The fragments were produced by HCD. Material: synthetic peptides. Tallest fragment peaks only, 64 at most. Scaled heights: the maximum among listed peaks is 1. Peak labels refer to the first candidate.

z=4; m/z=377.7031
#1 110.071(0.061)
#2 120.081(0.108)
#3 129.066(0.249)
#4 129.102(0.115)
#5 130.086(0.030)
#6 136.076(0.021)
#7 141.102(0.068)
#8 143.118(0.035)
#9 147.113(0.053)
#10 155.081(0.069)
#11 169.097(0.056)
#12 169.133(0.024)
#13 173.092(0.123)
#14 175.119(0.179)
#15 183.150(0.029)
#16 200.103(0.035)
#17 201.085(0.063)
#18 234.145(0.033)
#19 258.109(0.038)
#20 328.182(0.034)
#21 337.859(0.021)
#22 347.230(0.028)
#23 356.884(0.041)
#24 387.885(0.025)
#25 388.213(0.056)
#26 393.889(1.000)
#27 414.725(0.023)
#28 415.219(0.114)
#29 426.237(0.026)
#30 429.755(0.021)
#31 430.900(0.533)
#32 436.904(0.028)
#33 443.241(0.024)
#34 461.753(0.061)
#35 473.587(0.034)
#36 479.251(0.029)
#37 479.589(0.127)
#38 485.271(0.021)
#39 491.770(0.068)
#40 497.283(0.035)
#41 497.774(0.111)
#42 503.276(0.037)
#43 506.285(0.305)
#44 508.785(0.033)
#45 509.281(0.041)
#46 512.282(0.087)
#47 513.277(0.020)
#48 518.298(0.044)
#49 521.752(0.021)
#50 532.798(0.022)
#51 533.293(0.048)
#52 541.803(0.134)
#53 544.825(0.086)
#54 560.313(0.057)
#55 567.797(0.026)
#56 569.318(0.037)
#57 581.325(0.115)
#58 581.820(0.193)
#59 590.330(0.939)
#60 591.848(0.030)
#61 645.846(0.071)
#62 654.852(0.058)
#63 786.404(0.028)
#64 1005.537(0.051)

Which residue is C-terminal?
R = arginine.

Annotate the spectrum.
175.12 [y1 +R], 130.09 [y3^3 +GR], 506.29 [y8^2], 337.86 [y8^3], 541.80 [y9^2 +A], 590.33 [y10^2 +P], 393.89 [y10^3], 654.85 [y11^2 +E], 436.90 [y11^3], 479.59 [y13^3 +GA], 129.07 [b2 +AG], 200.10 [b3 +A], 497.77 [y8-NH3^2], 533.29 [y9-NH3^2], 581.82 [y10-NH3^2], 645.85 [y11-H2O^2], 415.22 [b9-H2O^2], 141.10 [int(PA-CO)], 169.10 [int(PA)], 173.09 [int(AE-CO)], 201.09 [int(AE)], 258.11 [int(GAE)]

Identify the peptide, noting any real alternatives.
AGAEPAPRPC(cam)LGRR - 99%

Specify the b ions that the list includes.
b2 and b3.

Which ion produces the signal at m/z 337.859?
What appears at m/z 337.859 is y8^3, namely the last 8 residues (PRPCLGRR), charge 3+.